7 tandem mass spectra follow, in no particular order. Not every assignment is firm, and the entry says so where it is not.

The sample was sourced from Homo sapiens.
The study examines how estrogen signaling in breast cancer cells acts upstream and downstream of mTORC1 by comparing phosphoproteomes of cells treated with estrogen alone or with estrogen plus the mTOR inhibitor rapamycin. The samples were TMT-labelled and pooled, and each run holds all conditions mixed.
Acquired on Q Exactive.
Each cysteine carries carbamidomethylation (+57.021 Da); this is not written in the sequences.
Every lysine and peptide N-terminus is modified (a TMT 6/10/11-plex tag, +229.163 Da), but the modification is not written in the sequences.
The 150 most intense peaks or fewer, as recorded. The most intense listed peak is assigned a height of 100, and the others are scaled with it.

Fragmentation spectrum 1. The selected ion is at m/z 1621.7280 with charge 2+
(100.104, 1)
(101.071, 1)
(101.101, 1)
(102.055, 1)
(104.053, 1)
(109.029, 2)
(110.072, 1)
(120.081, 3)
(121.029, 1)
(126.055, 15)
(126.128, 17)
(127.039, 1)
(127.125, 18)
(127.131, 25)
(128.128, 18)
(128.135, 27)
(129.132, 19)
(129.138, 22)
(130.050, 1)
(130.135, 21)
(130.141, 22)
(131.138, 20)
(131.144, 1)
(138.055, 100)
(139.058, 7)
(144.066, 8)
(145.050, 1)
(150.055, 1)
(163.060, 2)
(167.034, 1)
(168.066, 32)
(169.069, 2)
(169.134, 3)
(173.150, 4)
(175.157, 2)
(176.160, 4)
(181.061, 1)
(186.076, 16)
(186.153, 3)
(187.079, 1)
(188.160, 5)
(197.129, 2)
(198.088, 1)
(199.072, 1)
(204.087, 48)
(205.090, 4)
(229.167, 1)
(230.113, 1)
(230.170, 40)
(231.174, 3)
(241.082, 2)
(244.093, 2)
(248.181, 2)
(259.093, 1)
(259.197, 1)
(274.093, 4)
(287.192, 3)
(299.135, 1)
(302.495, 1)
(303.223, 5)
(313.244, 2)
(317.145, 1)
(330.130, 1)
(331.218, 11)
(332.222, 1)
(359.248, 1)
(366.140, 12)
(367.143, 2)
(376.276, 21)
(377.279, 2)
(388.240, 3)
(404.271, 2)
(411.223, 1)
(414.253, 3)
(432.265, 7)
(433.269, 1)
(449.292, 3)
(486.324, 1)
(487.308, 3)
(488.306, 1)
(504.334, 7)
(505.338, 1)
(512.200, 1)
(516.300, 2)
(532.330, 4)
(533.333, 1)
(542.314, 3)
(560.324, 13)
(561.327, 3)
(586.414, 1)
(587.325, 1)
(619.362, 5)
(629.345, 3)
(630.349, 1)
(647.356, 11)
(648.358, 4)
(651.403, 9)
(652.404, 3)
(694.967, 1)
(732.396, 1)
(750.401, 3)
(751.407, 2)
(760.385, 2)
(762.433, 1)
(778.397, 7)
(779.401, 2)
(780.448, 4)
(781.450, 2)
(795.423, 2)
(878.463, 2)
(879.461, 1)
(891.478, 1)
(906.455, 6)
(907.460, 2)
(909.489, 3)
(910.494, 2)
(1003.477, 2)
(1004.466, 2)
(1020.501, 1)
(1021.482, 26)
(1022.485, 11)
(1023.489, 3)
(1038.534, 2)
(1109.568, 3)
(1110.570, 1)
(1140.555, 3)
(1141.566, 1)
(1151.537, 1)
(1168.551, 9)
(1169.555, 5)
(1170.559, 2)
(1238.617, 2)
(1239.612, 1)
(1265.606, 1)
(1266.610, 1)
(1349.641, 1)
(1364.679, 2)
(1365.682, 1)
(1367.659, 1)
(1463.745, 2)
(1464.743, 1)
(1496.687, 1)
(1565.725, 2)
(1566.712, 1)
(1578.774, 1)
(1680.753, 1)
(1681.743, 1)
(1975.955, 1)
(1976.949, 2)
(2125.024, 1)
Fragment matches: 230.170 -> whole tag; 128.135 -> reporter ion; 1021.482 -> b(7); 127.131 -> reporter ion; 130.141 -> reporter ion; 129.138 -> reporter ion; 130.135 -> reporter ion; 376.276 -> y(1); 131.138 -> reporter ion; 129.132 -> reporter ion; 127.125 -> reporter ion; 128.128 -> reporter ion; 126.128 -> reporter ion; 560.324 -> b(3); 1022.485 -> b(7) isotope; 331.218 -> b(1); 647.356 -> b(4); 651.403 -> y(3); 1168.551 -> b(8); 504.334 -> y(2); 432.265 -> b(2); 778.397 -> b(5); 906.455 -> b(6); 303.223 -> a(1); 1169.555 -> b(8) isotope; 619.362 -> a(4); 780.448 -> y(4); 532.330 -> a(3); 648.358 -> b(4) isotope; 1140.555 -> a(8); 909.489 -> y(5); 120.081 -> immonium F; 750.401 -> a(5); 542.314 -> b(3)-H2O; 629.345 -> b(4)-H2O; 1109.568 -> y(7); 561.327 -> b(3) isotope; 652.404 -> y(3) isotope; 231.174 -> whole tag isotope; 1023.489 -> b(7) 2nd isotope; 414.253 -> b(2)-H2O; 487.308 -> y(2)-NH3; 760.385 -> b(5)-H2O; 377.279 -> y(1) isotope; 1038.534 -> y(6); 1364.679 -> b(10); 781.450 -> y(4) isotope; 404.271 -> a(2); 779.401 -> b(5) isotope; 878.463 -> a(6); 907.460 -> b(6) isotope; 1238.617 -> y(8); 1004.466 -> b(7)-H2O isotope; 910.494 -> y(5) isotope; 1003.477 -> b(7)-H2O; 751.407 -> a(5) isotope; 1463.745 -> b(11); 1170.559 -> b(8) 2nd isotope; 1565.725 -> y(11)-H3PO4; 1141.566 -> a(8) isotope; 1365.682 -> b(10) isotope; 1681.743 -> y(12)-H3PO4 isotope; 505.338 -> y(2) isotope; 332.222 -> b(1) isotope; 486.324 -> y(2)-H2O; 1680.753 -> y(12)-H3PO4; 891.478 -> y(5)-H2O; 1110.570 -> y(7) isotope; 1349.641 -> y(9)-H2O; 1239.612 -> y(8) isotope; 762.433 -> y(4)-H2O; 1578.774 -> b(12); 488.306 -> y(2)-NH3 isotope; 1367.659 -> y(9); 433.269 -> b(2) isotope; 131.144 -> reporter ion; 533.333 -> a(3) isotope; 1266.610 -> b(9) isotope; 1566.712 -> y(11)-H3PO4 isotope; 102.055 -> immonium E; 104.053 -> immonium M; 1464.743 -> b(11) isotope; 1265.606 -> b(9); 101.071 -> immonium Q; 411.223 -> int PVVD; 879.461 -> a(6) isotope; 330.130 -> int EEA; 317.145 -> int TQS; 630.349 -> b(4)-H2O isotope; 359.248 -> y(1)-NH3; 1496.687 -> y(10); 299.135 -> int TQS-H2O
ID: TTQSMQDFPVVDS[Phospho]EEEAEEEFQK at M+1
Confidence: very high, 99%
Modified residues: phosphorylation on S13
Theoretical neutral mass: 3240.4463 Da
Share of listed intensity explained: 61%
Measured neutral mass: 3241.441 Da (M+1 peak)

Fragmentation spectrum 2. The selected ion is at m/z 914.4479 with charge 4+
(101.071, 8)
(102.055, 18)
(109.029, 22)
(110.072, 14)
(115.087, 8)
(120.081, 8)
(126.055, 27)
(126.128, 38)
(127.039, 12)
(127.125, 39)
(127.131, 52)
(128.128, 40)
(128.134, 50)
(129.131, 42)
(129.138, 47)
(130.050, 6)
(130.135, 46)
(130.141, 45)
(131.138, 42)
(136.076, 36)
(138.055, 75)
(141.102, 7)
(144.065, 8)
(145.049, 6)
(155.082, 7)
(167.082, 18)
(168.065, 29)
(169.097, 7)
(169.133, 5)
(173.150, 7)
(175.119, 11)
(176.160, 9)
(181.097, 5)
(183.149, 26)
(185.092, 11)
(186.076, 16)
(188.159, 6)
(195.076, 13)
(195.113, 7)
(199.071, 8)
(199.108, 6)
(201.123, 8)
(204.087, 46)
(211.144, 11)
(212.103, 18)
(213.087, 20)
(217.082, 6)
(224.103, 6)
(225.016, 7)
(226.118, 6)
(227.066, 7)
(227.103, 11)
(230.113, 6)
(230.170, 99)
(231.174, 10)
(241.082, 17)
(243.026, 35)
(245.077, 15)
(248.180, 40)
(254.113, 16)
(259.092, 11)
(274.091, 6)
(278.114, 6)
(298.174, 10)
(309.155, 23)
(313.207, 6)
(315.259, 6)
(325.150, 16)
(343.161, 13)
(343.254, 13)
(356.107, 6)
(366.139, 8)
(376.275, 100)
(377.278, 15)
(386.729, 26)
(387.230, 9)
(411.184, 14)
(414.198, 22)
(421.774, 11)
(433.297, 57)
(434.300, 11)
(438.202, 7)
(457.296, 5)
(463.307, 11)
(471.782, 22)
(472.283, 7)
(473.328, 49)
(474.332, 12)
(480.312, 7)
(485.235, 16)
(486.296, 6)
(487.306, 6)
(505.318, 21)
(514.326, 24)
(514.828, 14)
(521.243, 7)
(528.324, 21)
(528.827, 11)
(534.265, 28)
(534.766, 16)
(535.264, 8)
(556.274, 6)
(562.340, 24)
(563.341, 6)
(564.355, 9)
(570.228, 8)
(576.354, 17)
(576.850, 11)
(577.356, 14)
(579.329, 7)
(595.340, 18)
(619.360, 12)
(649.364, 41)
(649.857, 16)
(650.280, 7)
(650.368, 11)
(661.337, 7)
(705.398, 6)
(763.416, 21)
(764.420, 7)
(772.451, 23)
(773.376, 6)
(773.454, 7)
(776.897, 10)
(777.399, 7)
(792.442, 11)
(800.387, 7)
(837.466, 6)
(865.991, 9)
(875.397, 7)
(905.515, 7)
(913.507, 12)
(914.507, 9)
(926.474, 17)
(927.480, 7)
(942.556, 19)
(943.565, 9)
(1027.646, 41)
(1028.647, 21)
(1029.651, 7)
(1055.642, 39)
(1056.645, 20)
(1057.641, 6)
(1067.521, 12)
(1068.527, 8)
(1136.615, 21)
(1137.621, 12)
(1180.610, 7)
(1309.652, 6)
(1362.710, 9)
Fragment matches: -
ID: unknown
Measured neutral mass: 3653.762 Da

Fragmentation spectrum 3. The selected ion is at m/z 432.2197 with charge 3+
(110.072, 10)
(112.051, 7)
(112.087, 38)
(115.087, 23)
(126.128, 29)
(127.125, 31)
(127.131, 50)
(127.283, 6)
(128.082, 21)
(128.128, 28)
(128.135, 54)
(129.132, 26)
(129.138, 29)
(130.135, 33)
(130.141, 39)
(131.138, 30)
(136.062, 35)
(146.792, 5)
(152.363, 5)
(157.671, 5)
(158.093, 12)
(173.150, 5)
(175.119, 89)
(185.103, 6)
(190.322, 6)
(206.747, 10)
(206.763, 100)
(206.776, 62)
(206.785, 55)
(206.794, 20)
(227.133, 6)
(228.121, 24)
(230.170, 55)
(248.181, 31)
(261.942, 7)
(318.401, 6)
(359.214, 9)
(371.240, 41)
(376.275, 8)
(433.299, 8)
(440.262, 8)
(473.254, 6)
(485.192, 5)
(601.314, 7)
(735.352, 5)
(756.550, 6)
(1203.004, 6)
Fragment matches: 175.119 -> y(1); 230.170 -> whole tag; 128.135 -> reporter ion; 127.131 -> reporter ion; 371.240 -> y(3); 130.141 -> reporter ion; 112.087 -> immonium R-NH3; 130.135 -> reporter ion; 127.125 -> reporter ion; 131.138 -> reporter ion; 129.138 -> reporter ion; 126.128 -> reporter ion; 128.128 -> reporter ion; 129.132 -> reporter ion; 158.093 -> y(1)-NH3; 359.214 -> b(1); 440.262 -> y(4)-H3PO4; 601.314 -> b(3); 473.254 -> b(2)
ID: ENQRS[Phospho]PVR
Confidence: high, 90%
Modified residues: phosphorylation on S5
Theoretical neutral mass: 1293.6394 Da
Share of listed intensity explained: 55%
Measured neutral mass: 1293.637 Da

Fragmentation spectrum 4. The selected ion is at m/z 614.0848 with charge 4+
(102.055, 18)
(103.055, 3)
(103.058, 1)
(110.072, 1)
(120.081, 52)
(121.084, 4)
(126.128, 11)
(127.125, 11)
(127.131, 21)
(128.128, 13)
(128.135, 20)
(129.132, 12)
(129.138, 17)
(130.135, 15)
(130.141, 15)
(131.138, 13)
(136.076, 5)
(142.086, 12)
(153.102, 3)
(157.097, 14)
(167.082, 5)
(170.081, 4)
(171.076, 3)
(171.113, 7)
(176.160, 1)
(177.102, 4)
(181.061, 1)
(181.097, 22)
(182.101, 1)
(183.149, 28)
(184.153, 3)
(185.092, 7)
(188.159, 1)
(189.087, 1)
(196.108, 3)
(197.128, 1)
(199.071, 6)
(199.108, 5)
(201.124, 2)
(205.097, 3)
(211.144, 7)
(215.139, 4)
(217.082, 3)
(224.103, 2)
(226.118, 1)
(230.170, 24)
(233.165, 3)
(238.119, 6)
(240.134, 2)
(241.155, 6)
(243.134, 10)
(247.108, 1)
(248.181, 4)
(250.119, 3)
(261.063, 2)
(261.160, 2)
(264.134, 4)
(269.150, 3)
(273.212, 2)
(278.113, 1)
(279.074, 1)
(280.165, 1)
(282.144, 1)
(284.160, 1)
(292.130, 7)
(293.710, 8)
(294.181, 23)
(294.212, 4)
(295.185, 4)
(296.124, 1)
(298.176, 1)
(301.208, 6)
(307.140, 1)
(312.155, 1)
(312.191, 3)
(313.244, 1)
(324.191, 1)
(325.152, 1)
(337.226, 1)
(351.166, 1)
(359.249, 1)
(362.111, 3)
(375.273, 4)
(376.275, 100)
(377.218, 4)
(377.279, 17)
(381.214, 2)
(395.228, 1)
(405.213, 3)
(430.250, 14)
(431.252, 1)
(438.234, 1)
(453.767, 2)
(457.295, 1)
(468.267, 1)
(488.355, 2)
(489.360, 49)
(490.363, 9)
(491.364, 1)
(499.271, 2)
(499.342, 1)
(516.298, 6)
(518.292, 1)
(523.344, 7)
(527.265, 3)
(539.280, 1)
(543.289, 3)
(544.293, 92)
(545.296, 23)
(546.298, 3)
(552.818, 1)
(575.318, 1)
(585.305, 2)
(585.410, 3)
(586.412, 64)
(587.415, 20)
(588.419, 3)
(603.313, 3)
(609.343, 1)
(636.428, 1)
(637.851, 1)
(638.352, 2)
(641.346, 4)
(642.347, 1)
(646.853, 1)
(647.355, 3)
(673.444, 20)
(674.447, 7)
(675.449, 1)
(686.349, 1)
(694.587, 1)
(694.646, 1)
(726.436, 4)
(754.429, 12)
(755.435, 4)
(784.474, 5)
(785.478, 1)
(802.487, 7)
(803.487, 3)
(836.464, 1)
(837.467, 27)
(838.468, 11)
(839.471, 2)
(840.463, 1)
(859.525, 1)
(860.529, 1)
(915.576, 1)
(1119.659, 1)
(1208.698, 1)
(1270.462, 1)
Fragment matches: -
ID: no peptide assigned
Measured neutral mass: 2452.310 Da

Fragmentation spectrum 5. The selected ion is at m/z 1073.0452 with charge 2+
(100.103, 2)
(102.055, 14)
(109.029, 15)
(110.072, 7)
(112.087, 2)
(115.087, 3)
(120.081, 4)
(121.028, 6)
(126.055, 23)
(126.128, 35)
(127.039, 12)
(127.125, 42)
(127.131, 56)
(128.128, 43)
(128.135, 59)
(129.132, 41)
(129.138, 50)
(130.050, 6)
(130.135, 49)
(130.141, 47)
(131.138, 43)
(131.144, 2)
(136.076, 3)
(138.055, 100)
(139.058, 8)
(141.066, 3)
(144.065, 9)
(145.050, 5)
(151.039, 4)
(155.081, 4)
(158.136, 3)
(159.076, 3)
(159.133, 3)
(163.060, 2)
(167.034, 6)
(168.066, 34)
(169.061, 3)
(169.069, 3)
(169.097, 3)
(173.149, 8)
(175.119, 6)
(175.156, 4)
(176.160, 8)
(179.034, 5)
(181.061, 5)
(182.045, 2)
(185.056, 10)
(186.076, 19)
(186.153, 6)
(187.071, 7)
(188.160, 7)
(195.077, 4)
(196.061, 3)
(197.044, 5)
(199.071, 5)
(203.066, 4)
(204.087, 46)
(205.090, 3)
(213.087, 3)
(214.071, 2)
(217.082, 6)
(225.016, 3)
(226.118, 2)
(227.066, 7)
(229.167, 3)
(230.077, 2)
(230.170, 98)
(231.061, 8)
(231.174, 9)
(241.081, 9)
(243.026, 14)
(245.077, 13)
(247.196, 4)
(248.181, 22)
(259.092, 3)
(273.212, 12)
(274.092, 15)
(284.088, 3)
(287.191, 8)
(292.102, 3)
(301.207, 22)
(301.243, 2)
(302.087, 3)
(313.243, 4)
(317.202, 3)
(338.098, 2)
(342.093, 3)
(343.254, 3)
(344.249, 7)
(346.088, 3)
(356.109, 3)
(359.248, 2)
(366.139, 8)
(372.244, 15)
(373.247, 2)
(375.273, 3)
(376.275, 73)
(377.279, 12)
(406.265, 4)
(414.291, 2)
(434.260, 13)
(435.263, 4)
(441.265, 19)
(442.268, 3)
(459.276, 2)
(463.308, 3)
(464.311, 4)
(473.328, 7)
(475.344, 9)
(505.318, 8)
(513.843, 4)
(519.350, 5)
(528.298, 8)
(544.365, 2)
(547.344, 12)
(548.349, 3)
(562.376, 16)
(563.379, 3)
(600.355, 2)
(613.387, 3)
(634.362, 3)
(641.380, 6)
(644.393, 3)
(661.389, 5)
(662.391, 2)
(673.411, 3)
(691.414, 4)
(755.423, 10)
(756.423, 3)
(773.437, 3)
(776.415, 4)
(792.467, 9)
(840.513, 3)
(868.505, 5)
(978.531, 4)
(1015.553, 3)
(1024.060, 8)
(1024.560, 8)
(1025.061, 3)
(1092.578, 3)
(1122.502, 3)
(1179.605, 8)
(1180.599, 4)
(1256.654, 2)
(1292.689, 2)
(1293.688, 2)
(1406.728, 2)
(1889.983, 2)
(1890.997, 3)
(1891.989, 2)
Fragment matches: 230.170 -> whole tag; 376.275 -> y(1); 128.135 -> reporter ion; 127.131 -> reporter ion; 129.138 -> reporter ion; 130.135 -> reporter ion; 130.141 -> reporter ion; 131.138 -> reporter ion; 128.128 -> reporter ion; 127.125 -> reporter ion; 129.132 -> reporter ion; 126.128 -> reporter ion; 301.207 -> b(1); 441.265 -> b(3)-H3PO4; 562.376 -> y(3); 372.244 -> b(2); 102.055 -> immonium E; 273.212 -> a(1); 377.279 -> y(1) isotope; 755.423 -> b(6)-H3PO4; 475.344 -> y(2); 792.467 -> y(5); 231.174 -> whole tag isotope; 1024.060 -> parent-H3PO4++; 1024.560 -> parent-H3PO4++ isotope; 1179.605 -> y(9); 528.298 -> b(4)-H3PO4; 344.249 -> a(2); 641.380 -> b(5)-H3PO4; 868.505 -> b(7)-H3PO4; 978.531 -> y(7); 1180.599 -> y(9) isotope; 691.414 -> y(4); 756.423 -> b(6)-H3PO4 isotope; 1025.061 -> parent-H3PO4++ 2nd isotope; 563.379 -> y(3) isotope; 442.268 -> b(3)-H3PO4 isotope; 1092.578 -> y(8); 673.411 -> y(4)-H2O; 131.144 -> reporter ion; 1293.688 -> y(10) isotope; 1292.689 -> y(10); 373.247 -> b(2) isotope; 359.248 -> y(1)-NH3; 544.365 -> y(3)-H2O; 1406.728 -> y(11)
ID: AAS[Phospho]SLNLSNGETESVK
Confidence: moderate, 75%
Also possible: AASS[Phospho]LNLSNGETESVK - very low, 25%
Positional isomers that this scan does not fully resolve.
Measured neutral mass: 2144.076 Da

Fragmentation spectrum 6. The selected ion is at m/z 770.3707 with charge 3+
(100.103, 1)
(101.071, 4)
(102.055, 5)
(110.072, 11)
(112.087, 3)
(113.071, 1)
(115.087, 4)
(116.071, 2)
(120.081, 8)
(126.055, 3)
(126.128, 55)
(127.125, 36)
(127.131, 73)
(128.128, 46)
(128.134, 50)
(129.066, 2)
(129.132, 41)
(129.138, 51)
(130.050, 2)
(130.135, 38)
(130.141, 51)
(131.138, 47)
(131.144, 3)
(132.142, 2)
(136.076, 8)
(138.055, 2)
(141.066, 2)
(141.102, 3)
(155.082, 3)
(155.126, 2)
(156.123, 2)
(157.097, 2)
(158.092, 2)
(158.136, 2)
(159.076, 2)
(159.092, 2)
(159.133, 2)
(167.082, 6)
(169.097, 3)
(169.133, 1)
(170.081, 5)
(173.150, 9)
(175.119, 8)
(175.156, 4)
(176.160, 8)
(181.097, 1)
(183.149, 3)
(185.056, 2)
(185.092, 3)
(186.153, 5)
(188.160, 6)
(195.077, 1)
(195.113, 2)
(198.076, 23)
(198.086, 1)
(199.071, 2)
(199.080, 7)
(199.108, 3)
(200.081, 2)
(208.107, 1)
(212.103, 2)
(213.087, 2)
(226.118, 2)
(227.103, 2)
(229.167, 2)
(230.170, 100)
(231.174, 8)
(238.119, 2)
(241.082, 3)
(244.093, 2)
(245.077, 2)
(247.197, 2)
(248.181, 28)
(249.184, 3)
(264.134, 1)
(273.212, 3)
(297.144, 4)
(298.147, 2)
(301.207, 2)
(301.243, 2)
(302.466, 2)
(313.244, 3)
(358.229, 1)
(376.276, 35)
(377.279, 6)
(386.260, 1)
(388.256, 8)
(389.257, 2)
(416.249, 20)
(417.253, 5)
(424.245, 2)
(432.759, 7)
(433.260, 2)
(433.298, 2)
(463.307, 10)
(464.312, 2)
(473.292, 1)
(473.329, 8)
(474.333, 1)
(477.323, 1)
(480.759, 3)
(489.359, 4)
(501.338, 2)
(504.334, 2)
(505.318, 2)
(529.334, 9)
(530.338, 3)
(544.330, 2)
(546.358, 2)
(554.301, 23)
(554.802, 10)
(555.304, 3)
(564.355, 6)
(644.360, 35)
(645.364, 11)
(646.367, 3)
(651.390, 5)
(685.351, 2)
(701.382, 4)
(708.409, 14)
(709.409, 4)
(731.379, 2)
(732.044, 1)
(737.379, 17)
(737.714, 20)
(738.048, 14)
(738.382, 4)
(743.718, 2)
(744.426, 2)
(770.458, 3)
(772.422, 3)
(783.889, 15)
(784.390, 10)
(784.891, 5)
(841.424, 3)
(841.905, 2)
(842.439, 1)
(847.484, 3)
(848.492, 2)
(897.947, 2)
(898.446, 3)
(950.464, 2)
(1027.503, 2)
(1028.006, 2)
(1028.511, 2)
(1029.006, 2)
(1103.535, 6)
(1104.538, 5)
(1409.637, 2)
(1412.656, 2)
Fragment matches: 230.170 -> whole tag; 127.131 -> reporter ion; 126.128 -> reporter ion; 129.138 -> reporter ion; 130.141 -> reporter ion; 128.134 -> reporter ion; 131.138 -> reporter ion; 128.128 -> reporter ion; 129.132 -> reporter ion; 130.135 -> reporter ion; 127.125 -> reporter ion; 376.276 -> y(1); 644.360 -> b(3); 554.301 -> y(8)++; 737.714 -> parent-H3PO4+++ isotope; 416.249 -> b(1); 737.379 -> parent-H3PO4+++; 783.889 -> y(13)-H3PO4++; 708.409 -> y(5); 738.048 -> parent-H3PO4+++ 2nd isotope; 645.364 -> b(3) isotope; 784.390 -> y(13)-H3PO4++ isotope; 554.802 -> y(8)++ isotope; 463.307 -> y(2); 529.334 -> b(2); 120.081 -> immonium F; 231.174 -> whole tag isotope; 388.256 -> a(1); 432.759 -> y(6)++; 564.355 -> y(3); 1103.535 -> b(8)-H3PO4; 377.279 -> y(1) isotope; 784.891 -> y(13)-H3PO4++ 2nd isotope; 102.055 -> immonium E; 651.390 -> y(4); 417.253 -> b(1) isotope; 1104.538 -> b(8)-H3PO4 isotope; 709.409 -> y(5) isotope; 738.382 -> parent-H3PO4+++ 3rd isotope; 701.382 -> b(4); 530.338 -> b(2) isotope; 847.484 -> y(6)-NH3; 772.422 -> b(5); 898.446 -> y(15)-H3PO4++ isotope; 555.304 -> y(8)++ 2nd isotope; 131.144 -> reporter ion; 112.087 -> immonium R-NH3; 646.367 -> b(3) 2nd isotope; 433.260 -> y(6)++ isotope; 132.142 -> reporter ion isotope; 159.092 -> immonium W; 685.351 -> y(10)++; 464.312 -> y(2) isotope; 244.093 -> int DGA; 424.245 -> y(6)-NH3++; 501.338 -> a(2); 848.492 -> y(6)-NH3 isotope; 897.947 -> y(15)-H3PO4++; 389.257 -> a(1) isotope; 744.426 -> a(5)
ID: WLDGAS[Phospho]FDNERGSTSK at M+1
Confidence: very high, 99%
Modified residues: phosphorylation on S6
Theoretical neutral mass: 2307.0938 Da
Share of listed intensity explained: 77%
Measured neutral mass: 2308.090 Da (M+1 peak)

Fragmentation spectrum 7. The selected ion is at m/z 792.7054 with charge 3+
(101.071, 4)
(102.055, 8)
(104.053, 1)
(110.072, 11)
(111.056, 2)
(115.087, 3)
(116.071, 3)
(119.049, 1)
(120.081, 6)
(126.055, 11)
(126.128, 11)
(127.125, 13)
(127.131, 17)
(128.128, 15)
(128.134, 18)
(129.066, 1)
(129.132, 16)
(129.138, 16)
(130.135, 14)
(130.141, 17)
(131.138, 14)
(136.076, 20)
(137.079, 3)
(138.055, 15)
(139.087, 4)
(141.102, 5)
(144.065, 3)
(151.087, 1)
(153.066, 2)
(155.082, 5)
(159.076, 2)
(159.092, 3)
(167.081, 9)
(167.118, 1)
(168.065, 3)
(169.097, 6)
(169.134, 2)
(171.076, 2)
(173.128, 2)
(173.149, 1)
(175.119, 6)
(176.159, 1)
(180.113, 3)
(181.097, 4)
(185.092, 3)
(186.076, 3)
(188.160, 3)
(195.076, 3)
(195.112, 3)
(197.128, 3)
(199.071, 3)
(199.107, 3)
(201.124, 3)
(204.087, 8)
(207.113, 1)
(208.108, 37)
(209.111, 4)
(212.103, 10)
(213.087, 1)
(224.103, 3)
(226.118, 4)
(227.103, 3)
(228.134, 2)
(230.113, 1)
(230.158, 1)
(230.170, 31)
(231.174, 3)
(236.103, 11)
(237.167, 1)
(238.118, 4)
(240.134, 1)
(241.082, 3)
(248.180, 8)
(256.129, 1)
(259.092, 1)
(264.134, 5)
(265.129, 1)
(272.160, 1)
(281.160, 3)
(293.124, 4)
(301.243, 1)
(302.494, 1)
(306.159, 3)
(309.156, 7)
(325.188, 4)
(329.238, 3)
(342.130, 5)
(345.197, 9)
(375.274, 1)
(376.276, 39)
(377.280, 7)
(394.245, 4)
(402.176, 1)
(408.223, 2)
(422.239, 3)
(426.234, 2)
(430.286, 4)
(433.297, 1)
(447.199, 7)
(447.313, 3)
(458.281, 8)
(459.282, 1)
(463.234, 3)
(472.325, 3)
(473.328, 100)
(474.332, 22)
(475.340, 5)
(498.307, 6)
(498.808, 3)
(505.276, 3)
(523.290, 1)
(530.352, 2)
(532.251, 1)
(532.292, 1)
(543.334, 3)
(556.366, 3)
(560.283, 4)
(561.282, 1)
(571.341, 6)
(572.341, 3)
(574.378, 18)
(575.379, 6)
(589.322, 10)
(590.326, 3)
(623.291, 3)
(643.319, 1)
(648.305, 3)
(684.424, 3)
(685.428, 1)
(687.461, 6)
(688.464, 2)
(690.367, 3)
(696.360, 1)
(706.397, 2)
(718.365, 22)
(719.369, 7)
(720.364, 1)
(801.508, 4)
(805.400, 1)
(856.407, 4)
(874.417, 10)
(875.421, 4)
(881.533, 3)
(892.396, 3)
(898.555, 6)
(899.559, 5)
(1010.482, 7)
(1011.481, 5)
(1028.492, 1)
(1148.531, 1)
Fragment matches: -
ID: unidentified
Measured neutral mass: 2375.094 Da